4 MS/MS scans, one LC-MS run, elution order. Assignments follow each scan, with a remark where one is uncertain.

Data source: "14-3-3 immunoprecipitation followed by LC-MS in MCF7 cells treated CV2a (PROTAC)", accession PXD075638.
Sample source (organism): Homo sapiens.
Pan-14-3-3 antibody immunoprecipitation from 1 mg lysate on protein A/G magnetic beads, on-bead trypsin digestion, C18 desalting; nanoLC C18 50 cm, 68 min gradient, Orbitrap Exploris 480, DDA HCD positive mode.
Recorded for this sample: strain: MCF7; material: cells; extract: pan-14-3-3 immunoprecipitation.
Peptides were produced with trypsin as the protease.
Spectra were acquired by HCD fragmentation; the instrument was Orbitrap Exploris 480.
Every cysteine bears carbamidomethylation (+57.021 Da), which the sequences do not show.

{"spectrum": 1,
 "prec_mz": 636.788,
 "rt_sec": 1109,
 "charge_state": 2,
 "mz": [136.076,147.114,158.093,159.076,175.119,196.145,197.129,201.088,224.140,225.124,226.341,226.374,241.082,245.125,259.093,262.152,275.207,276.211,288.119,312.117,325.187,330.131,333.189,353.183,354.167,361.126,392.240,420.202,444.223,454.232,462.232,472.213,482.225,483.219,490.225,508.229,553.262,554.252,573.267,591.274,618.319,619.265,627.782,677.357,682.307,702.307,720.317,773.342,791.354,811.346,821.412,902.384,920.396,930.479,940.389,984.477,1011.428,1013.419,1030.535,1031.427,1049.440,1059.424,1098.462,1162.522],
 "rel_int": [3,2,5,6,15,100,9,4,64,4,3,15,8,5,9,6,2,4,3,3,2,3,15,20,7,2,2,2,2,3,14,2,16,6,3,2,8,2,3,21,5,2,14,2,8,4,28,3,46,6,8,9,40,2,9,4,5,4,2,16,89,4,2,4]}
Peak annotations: nothing assigned
Plausible peptides: unassigned

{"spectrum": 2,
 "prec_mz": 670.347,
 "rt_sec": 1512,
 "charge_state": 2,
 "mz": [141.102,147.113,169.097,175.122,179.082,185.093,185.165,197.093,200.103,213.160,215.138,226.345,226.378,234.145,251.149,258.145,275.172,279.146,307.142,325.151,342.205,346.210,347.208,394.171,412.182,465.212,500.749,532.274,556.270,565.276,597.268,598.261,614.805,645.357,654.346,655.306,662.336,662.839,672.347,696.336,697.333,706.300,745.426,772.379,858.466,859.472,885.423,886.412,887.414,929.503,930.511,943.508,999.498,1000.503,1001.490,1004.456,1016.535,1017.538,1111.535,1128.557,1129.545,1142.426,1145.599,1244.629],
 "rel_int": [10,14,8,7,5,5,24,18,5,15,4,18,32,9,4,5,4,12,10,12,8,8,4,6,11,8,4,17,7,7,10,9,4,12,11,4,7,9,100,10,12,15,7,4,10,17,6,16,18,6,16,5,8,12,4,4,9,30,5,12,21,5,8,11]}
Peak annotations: 147.113 is y_1, 185.165 is a_2, 213.160 is b_2, 234.145 is y_2, 342.205 is b_3, 696.336 is y_6-NH3
Plausible peptides:
- LVEIN(deam)GHNVESK, 50%
- LVEINGHN(deam)VESK, 5%

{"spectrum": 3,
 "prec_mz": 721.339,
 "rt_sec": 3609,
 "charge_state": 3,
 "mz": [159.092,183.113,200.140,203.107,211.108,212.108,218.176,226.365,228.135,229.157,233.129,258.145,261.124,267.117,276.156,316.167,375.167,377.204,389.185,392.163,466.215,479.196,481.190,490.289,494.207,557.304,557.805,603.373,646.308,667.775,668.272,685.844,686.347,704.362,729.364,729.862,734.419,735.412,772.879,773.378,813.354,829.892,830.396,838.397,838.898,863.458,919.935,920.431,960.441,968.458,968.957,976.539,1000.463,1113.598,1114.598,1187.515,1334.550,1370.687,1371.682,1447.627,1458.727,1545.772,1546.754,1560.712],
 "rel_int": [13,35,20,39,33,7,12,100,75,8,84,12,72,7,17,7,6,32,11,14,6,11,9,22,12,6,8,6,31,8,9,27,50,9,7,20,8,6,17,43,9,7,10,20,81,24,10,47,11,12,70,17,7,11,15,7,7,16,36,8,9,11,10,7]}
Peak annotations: 183.113 is a_2, 211.108 is b_2, 258.145 is y_2-H2O, 276.156 is y_2, 377.204 is y_3, 490.289 is y_4, 557.304 is y_9++, 557.805 is y_9++ M+1, 603.373 is y_5, 685.844 is y_11++, 729.364 is y_12++, 734.419 is y_6, 772.879 is y_13++, 829.892 is y_14-NH3++, 830.396 is y_14-NH3++ M+1, 838.397 is y_14++, 863.458 is y_7, 919.935 is y_15++, 976.539 is y_8, 1113.598 is y_9, 1114.598 is y_9 M+1, 1370.687 is y_11
Plausible peptides:
- IN(-nh3)P(ox)YMSSPCHIEMILTEK, 45%
- IN(-nh3)PYM(ox)SSPCHIEMILTEK, 15%

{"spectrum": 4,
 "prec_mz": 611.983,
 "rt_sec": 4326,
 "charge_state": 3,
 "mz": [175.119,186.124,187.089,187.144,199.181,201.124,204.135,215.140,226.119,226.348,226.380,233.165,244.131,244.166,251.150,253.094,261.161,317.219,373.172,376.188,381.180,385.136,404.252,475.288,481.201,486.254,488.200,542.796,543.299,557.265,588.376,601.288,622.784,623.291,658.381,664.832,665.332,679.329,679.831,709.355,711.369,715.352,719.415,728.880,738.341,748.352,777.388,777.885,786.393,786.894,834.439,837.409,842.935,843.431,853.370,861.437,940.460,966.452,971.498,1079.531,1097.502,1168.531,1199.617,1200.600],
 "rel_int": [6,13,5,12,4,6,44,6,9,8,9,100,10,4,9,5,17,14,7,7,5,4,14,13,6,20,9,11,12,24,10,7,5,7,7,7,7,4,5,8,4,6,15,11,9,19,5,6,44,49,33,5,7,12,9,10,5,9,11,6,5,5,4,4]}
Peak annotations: nothing assigned
Plausible peptides: no confident match